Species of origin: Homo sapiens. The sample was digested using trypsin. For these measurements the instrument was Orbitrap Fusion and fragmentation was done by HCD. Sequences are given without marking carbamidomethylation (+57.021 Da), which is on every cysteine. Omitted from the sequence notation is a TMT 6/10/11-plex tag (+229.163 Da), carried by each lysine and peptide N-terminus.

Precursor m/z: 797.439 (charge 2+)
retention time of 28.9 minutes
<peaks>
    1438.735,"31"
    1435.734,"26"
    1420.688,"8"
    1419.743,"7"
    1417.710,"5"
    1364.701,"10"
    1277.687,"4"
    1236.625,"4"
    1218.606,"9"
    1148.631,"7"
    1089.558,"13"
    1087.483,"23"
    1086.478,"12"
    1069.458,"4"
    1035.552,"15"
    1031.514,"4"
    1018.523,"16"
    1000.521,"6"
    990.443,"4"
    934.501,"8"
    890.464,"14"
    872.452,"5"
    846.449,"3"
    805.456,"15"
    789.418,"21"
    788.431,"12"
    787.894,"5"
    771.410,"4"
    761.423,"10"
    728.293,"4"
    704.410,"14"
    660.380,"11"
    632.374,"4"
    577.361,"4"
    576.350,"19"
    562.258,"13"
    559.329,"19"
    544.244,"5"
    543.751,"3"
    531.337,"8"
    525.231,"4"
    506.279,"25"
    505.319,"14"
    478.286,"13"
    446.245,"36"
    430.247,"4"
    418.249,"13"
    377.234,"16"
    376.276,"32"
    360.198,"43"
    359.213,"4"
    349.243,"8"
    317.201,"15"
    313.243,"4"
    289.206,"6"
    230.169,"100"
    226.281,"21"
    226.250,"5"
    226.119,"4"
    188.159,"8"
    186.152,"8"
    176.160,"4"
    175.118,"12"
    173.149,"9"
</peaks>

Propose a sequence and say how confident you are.
SELTETQAEK (confidence 0.99)

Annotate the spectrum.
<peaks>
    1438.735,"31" unassigned
    1435.734,"26" unassigned
    1420.688,"8" unassigned
    1419.743,"7" unassigned
    1417.710,"5" unassigned
    1364.701,"10" unassigned
    1277.687,"4" y9
    1236.625,"4" unassigned
    1218.606,"9" b9
    1148.631,"7" y8
    1089.558,"13" b8
    1087.483,"23" unassigned
    1086.478,"12" unassigned
    1069.458,"4" unassigned
    1035.552,"15" y7
    1031.514,"4" unassigned
    1018.523,"16" b7
    1000.521,"6" b7-18
    990.443,"4" unassigned
    934.501,"8" y6
    890.464,"14" b6
    872.452,"5" b6-18
    846.449,"3" unassigned
    805.456,"15" y5
    789.418,"21" b5
    788.431,"12" precursor-18(2+)
    787.894,"5" unassigned
    771.410,"4" b5-18
    761.423,"10" a5
    728.293,"4" unassigned
    704.410,"14" y4
    660.380,"11" b4
    632.374,"4" unassigned
    577.361,"4" unassigned
    576.350,"19" y3
    562.258,"13" unassigned
    559.329,"19" b3
    544.244,"5" unassigned
    543.751,"3" unassigned
    531.337,"8" a3
    525.231,"4" unassigned
    506.279,"25" unassigned
    505.319,"14" y2
    478.286,"13" unassigned
    446.245,"36" b2
    430.247,"4" unassigned
    418.249,"13" a2
    377.234,"16" unassigned
    376.276,"32" y1
    360.198,"43" unassigned
    359.213,"4" unassigned
    349.243,"8" unassigned
    317.201,"15" b1
    313.243,"4" unassigned
    289.206,"6" a1
    230.169,"100" tag ion
    226.281,"21" unassigned
    226.250,"5" unassigned
    226.119,"4" unassigned
    188.159,"8" unassigned
    186.152,"8" unassigned
    176.160,"4" unassigned
    175.118,"12" unassigned
    173.149,"9" unassigned
</peaks>

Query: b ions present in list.
b1, b2, b3, b4, b5, b6, b7, b8 and b9.

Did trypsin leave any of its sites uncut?
No site was missed.

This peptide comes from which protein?
Golgi-associated PDZ and coiled-coil motif-containing protein (GOPC, Q9HD26), residues 103 to 112.